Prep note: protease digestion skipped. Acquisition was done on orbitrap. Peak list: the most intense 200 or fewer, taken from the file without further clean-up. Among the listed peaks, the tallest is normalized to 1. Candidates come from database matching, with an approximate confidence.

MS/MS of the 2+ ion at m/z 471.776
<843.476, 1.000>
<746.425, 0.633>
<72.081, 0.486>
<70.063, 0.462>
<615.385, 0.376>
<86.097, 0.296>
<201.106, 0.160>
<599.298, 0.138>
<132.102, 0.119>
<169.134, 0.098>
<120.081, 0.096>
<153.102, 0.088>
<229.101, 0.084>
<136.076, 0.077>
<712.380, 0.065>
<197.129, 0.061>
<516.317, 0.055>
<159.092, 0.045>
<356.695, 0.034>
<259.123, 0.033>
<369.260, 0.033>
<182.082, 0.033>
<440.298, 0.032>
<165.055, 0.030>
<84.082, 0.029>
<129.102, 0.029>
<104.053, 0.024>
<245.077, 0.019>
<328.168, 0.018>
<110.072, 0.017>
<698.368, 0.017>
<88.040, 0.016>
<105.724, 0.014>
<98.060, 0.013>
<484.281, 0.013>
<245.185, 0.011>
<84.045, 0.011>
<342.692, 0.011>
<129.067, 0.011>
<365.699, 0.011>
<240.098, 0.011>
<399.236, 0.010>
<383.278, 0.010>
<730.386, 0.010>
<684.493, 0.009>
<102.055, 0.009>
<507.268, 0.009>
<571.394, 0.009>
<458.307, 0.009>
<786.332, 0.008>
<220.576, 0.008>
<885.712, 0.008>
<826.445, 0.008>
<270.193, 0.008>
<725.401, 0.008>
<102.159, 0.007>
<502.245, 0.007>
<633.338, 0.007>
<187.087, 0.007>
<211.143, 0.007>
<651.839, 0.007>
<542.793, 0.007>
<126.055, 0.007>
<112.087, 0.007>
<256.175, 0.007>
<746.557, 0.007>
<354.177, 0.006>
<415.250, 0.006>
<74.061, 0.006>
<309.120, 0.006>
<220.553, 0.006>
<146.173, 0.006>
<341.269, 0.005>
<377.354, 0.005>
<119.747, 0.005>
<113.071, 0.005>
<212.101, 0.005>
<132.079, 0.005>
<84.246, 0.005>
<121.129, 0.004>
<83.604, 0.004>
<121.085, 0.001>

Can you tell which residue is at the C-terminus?
L/I, that is, leucine or isoleucine.

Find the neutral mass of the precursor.
(m/z − 1.00728) × 2 = 941.537 Da.

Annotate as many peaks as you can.
132.102 y1 +L | 245.185 y2 +L | 516.317 y4 +RD | 615.385 y5 +V | 746.425 y6 +M | 843.476 y7 +P | 197.129 b2 +VP | 328.168 b3 +M | 698.368 b6 +VRD | 826.445 y7-NH3 | 169.134 a2 | 201.106 int. PM-CO | 229.101 int. PM | 256.175 int. VR | 502.245 int. MVRD | 599.298 int. PMVRD | 712.380 int. PMVRDL | 70.063 Imm-P | 72.081 Imm-V | 86.097 Imm-L/I | 88.040 Imm-D | 104.053 Imm-M | 112.087 Imm-R-NH3

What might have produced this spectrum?
VPMVRDLL [99%]

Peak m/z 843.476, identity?
The peak at m/z 843.476 is assigned to y7, which represents the last 7 residues (PMVRDLL), charge 1+.

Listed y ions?
y1, y2, y4, y5, y6 and y7.